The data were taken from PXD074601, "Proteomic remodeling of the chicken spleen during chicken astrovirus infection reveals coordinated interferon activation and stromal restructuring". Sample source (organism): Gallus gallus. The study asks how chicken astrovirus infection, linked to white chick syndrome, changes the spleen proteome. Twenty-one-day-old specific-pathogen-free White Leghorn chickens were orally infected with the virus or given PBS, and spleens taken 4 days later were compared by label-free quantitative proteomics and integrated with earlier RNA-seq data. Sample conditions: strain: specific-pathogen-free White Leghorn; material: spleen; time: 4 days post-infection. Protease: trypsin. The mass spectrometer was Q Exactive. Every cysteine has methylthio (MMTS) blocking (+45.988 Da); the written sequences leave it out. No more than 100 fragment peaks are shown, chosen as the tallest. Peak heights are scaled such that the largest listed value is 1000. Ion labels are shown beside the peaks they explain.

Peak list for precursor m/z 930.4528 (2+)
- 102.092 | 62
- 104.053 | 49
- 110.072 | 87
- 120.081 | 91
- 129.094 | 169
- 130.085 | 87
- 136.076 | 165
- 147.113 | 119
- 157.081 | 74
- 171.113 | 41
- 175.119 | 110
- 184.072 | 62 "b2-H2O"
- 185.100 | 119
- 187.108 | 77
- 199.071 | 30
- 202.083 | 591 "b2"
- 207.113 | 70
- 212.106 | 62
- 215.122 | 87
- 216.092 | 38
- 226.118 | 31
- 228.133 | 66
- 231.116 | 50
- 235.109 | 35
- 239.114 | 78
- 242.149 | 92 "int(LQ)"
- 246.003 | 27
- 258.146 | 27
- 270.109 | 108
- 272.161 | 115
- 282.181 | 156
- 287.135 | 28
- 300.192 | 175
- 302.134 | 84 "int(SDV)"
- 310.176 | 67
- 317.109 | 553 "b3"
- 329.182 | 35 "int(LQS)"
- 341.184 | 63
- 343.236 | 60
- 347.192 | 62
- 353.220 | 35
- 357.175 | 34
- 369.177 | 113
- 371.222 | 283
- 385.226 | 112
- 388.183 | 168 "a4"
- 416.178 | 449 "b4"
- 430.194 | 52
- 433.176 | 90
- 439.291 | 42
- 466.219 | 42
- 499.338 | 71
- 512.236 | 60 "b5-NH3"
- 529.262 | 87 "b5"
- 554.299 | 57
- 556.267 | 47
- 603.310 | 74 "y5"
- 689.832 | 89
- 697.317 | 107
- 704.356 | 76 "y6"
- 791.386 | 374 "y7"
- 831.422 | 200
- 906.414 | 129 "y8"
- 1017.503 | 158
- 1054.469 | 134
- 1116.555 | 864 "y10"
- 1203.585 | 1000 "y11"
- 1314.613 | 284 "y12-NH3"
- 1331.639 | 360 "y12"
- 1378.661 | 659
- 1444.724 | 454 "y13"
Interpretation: NSDVLQSPLDSTARDEL
Certainty: confident, 99%
Formula: C76H126N22O32
Explained intensity: 54%
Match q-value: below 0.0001
Species: Gallus gallus
Measured neutral mass: 1858.891 Da
Likely also present: MVSDINNAWGGLEQAEK (2+), giving y1 147.113, b2 231.116, y3 347.192, b4 433.176, y8 831.422, y9 1017.503